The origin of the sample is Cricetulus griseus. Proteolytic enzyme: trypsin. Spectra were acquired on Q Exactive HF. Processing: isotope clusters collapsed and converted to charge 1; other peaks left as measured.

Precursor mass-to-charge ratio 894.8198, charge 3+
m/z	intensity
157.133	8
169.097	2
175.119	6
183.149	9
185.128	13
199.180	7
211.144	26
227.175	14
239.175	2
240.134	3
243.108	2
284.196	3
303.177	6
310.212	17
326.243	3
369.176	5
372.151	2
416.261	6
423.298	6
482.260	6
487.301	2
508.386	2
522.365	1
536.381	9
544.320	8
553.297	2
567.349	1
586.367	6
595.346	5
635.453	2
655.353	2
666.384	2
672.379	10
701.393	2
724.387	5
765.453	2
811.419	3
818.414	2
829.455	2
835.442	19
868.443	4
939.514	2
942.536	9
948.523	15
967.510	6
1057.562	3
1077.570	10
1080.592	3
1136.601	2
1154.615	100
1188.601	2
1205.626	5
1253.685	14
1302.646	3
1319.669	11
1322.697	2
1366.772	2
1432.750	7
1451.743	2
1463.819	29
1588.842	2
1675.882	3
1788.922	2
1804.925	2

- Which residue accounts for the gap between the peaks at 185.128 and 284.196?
  It works out to 99.068, which fits valine (V) (residue mass 99.068).

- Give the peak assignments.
  a2 157.133; y1 175.119; b2 185.128; int PAA 240.134; b3 284.196; y2 303.177; int LVP 310.212; int PAAE 369.176; int NQE 372.151; y3 416.261; int PAAEL 482.260; y4 544.320; int PAAELL 595.346; y5-NH3 655.353; y5 672.379; b8 765.453; y6-NH3 818.414; y6 835.442; y7 948.523; y8 1077.570; y9-NH3 1188.601; y9 1205.626; y10-NH3 1302.646; y10 1319.669; y11 1432.750; y13 1588.842; y14 1675.882; y15 1804.925

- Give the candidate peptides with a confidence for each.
  ALVPAAELLESGVINQELYQQLQR
Confidence: very strong

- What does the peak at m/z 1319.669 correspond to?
  The peak at m/z 1319.669 is the ion y10, which here means the last 10 residues (NQELYQQLQR), charge 1+.